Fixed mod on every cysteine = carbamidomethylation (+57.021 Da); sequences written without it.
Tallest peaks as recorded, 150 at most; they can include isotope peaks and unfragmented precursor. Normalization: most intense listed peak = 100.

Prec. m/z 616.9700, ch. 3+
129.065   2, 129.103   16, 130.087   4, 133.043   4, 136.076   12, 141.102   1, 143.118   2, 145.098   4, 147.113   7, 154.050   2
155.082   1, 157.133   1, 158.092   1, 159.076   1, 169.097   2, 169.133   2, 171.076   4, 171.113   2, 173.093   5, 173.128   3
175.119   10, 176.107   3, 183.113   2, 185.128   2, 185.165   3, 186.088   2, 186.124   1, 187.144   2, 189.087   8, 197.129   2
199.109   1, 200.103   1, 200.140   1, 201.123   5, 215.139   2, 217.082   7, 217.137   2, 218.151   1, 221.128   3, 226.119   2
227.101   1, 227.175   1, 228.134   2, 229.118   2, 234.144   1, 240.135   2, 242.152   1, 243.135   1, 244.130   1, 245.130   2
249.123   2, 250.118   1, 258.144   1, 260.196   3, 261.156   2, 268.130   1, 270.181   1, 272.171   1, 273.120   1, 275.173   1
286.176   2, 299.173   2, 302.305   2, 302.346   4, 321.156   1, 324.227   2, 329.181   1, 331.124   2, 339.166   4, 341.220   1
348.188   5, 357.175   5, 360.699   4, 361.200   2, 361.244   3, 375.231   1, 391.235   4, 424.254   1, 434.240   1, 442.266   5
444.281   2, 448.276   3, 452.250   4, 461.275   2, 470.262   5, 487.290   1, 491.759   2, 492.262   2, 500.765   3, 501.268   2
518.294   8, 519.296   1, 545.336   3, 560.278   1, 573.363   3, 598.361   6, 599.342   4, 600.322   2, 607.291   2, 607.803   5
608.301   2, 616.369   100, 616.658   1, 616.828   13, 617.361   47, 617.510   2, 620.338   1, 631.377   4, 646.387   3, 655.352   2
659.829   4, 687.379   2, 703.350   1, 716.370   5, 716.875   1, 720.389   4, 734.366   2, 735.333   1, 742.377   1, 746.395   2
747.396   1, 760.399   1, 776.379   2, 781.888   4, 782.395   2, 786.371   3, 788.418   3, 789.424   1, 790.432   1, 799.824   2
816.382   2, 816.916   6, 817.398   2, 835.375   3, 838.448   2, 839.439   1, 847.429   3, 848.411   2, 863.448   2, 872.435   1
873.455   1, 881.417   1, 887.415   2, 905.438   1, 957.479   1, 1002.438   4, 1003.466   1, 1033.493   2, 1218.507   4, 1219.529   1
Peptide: SENIRSEADTDLGISNK
Confidence: 0.99
Could also be: none in contention
PTMs: none; Monoisotopic mass: 1847.8861 Da; Mass error: +1.1 ppm; Share of listed intensity explained: 20%; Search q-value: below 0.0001; Protein match: Histone H2B (QR46_4605, A0A132NMX1); Residues: 60-76; Taxon: Giardia duodenalis; Order taken from the database: S6-E7
Assignments: y1 (147.113), y2 (261.156), y3 (348.188), y4 (461.275), y5 (518.294), y6 (631.377), y7 (746.395), y13++ (703.350), y15++ (816.916), y16++ (881.417), b2 (217.082), b3 (331.124), b5 (600.322), b7 (816.382), b8 (887.415), b9 (1002.438), b11 (1218.507), y1-H2O (129.103), y1-NH3 (130.087), y2-NH3 (244.130), y16-H2O++ (872.435), b15-NH3++ (786.371), a2 (189.087), internal GIS-H2O (240.135), internal GIS (258.144), internal ENI-H2O (339.166), internal ENI (357.175), y5 M+1 (519.296), y7 M+1 (747.396)

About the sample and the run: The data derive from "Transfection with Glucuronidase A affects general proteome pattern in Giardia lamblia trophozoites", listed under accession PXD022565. The sample derives from Giardia duodenalis assemblage B. Conditions of this sample: strain: WBC6; material: trophozoites; genotype: wild type (untransfected); medium: modified TYI-S-33. Proteins were proteolysed with trypsin. Setup: Q Exactive HF, HCD.